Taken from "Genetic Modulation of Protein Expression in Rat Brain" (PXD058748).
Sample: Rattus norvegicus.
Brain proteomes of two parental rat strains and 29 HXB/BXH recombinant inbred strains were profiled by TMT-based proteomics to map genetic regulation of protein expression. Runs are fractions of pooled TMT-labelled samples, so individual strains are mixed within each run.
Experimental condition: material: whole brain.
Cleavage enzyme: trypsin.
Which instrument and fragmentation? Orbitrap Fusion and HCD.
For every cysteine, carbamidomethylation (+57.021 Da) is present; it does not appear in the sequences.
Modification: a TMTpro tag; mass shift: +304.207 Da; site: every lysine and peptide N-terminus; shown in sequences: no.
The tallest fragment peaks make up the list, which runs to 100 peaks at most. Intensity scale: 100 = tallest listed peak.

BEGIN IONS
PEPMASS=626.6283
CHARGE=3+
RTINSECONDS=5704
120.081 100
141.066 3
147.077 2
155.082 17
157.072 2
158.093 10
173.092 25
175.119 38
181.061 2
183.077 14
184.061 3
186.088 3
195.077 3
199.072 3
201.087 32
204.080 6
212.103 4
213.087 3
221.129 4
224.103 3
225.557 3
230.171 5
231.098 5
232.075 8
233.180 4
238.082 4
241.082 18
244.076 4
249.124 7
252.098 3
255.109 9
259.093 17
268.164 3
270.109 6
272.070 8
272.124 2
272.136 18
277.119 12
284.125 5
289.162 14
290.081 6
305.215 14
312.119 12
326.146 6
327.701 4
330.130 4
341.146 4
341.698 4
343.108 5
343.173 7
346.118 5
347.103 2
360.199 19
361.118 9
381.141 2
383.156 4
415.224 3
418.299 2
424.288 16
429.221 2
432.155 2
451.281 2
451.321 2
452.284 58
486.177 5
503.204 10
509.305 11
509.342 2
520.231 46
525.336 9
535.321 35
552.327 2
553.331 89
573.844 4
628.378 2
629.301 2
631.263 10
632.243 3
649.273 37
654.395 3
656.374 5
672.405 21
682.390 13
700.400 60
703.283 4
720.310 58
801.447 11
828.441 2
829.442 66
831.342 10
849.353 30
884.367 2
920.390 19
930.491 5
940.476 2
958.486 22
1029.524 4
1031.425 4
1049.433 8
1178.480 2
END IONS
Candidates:
1. FTFEEAEAECANR: 99%
Error: +2.4 ppm; Share of listed intensity explained: 87%; Backbone bonds with an ion: 12 of 12; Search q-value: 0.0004; Protein match: Versican core protein (Fragments) (Vcan, Q9ERB4); Position in protein: 261-273; Species: Rattus norvegicus; Observed mass: 1876.863 Da; Residues whose order the peaks leave open: none
Fragment annotation: y1 = 175.119; y2 = 289.162; y3 = 360.199; y4 = 520.231; y5 = 649.273; y6 = 720.310; y7 = 849.353; y8 = 920.390; y9 = 1049.433; y10 = 1178.480; b1 = 452.284; b2 = 553.331; b3 = 700.400; b4 = 829.442; b5 = 958.486; b6 = 1029.524; y1-NH3 = 158.093; y2-NH3 = 272.136; y3-NH3 = 343.173; y4-NH3 = 503.204; y5-H2O = 631.263; y5-NH3 = 632.243; y6-NH3 = 703.283; y7-H2O = 831.342; y9-H2O = 1031.425; b2-H2O = 535.321; b3-H2O = 682.390; b5-H2O = 940.476; a1 = 424.288; a2 = 525.336; a3 = 672.405; a4 = 801.447; a5 = 930.491; internal-EA-CO = 173.092; internal-EA-H2O = 183.077; internal-AN = 186.088; internal-EA = 201.087; internal-CA-CO = 204.080; internal-TF-CO = 221.129; internal-EE-CO = 231.098; internal-CA = 232.075; internal-EE-H2O = 241.082; internal-TF = 249.124; internal-EE = 259.093; internal-EC-H2O = 272.070; internal-AEA = 272.124; internal-FE = 277.119; internal-EC = 290.081; internal-EEA-H2O = 312.119; internal-EEA = 330.130; internal-AEC-H2O = 343.108; internal-CAN = 346.118; internal-AEC = 361.118; internal-AECA = 432.155; Imm-F = 120.081; cleaved tag = 305.215